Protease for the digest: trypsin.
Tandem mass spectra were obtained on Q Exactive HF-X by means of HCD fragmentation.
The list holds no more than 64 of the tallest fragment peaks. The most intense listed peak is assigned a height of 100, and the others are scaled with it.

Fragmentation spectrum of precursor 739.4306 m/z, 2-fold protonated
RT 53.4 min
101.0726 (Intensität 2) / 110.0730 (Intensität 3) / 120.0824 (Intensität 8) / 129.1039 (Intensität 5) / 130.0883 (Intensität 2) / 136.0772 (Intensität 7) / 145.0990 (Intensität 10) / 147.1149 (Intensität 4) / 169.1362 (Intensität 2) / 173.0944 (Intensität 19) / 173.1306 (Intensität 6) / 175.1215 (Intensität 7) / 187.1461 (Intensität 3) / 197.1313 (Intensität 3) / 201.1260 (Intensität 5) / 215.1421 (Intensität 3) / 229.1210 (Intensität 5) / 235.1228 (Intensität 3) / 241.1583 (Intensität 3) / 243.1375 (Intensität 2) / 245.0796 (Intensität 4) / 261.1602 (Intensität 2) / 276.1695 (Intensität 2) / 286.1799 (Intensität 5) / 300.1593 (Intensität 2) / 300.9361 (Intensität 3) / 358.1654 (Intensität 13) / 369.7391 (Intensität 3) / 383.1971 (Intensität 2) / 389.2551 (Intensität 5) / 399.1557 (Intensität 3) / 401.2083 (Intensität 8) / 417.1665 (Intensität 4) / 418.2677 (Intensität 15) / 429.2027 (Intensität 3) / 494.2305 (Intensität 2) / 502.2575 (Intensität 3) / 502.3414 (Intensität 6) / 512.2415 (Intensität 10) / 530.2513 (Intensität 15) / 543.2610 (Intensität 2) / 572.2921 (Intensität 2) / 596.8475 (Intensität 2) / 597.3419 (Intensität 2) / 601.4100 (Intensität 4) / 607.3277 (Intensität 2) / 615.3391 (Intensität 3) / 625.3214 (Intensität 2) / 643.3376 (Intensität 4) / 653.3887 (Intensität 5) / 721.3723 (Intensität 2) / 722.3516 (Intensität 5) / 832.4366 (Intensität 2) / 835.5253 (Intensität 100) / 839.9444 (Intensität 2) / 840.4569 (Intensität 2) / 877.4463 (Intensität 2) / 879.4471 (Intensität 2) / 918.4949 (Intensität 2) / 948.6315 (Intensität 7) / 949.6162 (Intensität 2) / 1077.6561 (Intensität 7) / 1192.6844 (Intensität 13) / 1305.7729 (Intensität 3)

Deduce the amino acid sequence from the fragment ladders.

Taking the precursor at m/z 739.4306 with its charge of 2+, we get a neutral mass of 1476.847 Da.

y-ion ladder, read starting at the C-terminus, from H2O plus a proton (19.018):
y1 175.1215: +156.1037 = R
y2 276.1695: +101.0480 = T
y3 389.2551: +113.0856 = L/I
y4 502.3414: +113.0863 = L/I
y5 601.4100: +99.0686 = V
y7 835.5253: +234.1153 = perhaps A + Y, or F + S, or H + P (order unknown)
y9 1077.6561: +242.1308 = perhaps E + L/I, or K + N (order unknown)
y10 1192.6844: +115.0283 = D
y11 1305.7729: +113.0885 = L/I
The whole peptide (MH+) lies 172.08 above the last y ion, matching perhaps A + T (order unknown)

b ladder, read from the N-terminal end, beginning with a proton (1.007):
b2 173.0944: +172.0871 = perhaps A + T (order unknown)
b3 286.1799: +113.0855 = L/I
b4 401.2083: +115.0284 = D
b5 530.2513: +129.0430 = E
b6 643.3376: +113.0863 = L/I
b8 877.4463: +234.1087 = perhaps A + Y, or F + S, or H + P (order unknown)

What the steps support is [gap 172.0871]LDEL[gap 234.1087]VLLTR; they leave the rest open. L = Leu or Ile.

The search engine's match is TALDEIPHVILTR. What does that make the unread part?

172.0871 = TA (calculated 172.085)
234.1087 = PH (calculated 234.112)
Peptide mass: 1476.830 Da (calculated).

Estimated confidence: 99%
Interpreted peaks:
* 110.0730 = Imm-H
* 145.0990 = a2
* 173.0944 = b2
* 175.1215 = y1
* 187.1461 = internal-LT-28
* 197.1313 = internal-LT-18
* 201.1260 = internal-LD-28
* 215.1421 = internal-LT
* 229.1210 = internal-LD
* 235.1228 = internal-PH
* 243.1375 = internal-EI
* 245.0796 = internal-DE
* 276.1695 = y2
* 286.1799 = b3
* 300.1593 = internal-ALD
* 358.1654 = internal-LDE
* 369.7391 = y6^2
* 383.1971 = b4-18
* 389.2551 = y3
* 401.2083 = b4
* 418.2677 = y7^2
* 429.2027 = internal-ALDE
* 502.2575 = a5
* 502.3414 = y4
* 512.2415 = b5-18
* 530.2513 = b5
* 596.8475 = y10^2
* 601.4100 = y5
* 615.3391 = a6
* 625.3214 = b6-18
* 643.3376 = b6
* 653.3887 = y11^2
* 835.5253 = y7
* 877.4463 = b8
* 1077.6561 = y9
* 1192.6844 = y10
* 1305.7729 = y11